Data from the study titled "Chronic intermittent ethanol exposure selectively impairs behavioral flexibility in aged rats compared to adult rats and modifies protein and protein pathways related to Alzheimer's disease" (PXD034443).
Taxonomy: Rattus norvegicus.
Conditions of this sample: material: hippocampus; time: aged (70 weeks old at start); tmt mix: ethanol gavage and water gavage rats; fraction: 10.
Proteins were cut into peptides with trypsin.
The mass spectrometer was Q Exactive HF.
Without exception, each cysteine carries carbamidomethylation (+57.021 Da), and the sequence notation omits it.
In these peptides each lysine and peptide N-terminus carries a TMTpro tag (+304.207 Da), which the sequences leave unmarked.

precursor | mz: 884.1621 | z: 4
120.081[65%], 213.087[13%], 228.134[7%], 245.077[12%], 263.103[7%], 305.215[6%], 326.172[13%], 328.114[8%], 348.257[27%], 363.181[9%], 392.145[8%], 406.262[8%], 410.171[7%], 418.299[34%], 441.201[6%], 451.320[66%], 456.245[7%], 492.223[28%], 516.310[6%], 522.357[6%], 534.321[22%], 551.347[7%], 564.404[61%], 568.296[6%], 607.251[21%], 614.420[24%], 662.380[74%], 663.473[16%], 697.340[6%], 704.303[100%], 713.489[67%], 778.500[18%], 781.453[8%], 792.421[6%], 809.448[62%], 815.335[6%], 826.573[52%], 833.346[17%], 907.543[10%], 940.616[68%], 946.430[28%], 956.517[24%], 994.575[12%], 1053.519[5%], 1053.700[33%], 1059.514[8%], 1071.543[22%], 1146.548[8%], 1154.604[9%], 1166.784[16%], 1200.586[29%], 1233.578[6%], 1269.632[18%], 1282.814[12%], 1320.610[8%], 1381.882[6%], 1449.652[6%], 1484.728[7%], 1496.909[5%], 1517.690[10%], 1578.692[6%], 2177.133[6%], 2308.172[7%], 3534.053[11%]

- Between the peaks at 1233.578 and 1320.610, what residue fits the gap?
  That is a gap of 87.032, so it matches serine (S) (residue mass 87.032).

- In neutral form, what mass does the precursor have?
  3532.619 Da, which is the difference m/z − 1.00728 multiplied by 4.

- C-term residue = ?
  Arginine, R.

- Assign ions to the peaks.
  {"y3": 363.181, "y4": 492.223, "y5": 607.251, "y6": 704.303, "y7": 833.346, "y8": 946.430, "y9": 1059.514, "y10": 1146.548, "y11": 1233.578, "y12": 1320.610, "y13": 1449.652, "y14": 1578.692, "b1": 406.262, "b2": 534.321, "b3": 662.380, "b4": 809.448, "b5": 956.517, "b6": 1071.543, "b7": 1200.586, "b10": 1517.690, "y7-H2O": 815.335, "b2-H2O": 516.310, "b4-NH3": 792.421, "a4": 781.453, "internal-DP": 213.087, "internal-DE": 245.077, "internal-FD": 263.103, "internal-PDL": 326.172, "internal-DPD": 328.114, "internal-FDE": 392.145, "internal-FFD": 410.171, "internal-DPDL": 441.201, "internal-PDLLE": 568.296, "internal-PDLLEE": 697.340, "F immonium": 120.081, "intact tag": 305.215}

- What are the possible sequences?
  1. TQQFFDEMADPDLLEESSSLLEPN(+0.98)EMGR (almost certain, 99%)

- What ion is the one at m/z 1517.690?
  The peak at m/z 1517.690 comes from b10, that is, the first 10 residues (TQQFFDEMAD), charge 1+.

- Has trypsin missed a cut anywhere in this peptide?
  No missed sites.

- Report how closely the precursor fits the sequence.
  By calculation the m/z is 884.1619, which means an error of +0.2 ppm.

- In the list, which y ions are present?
  y3, y4, y5, y6, y7, y8, y9, y10, y11, y12, y13 and y14.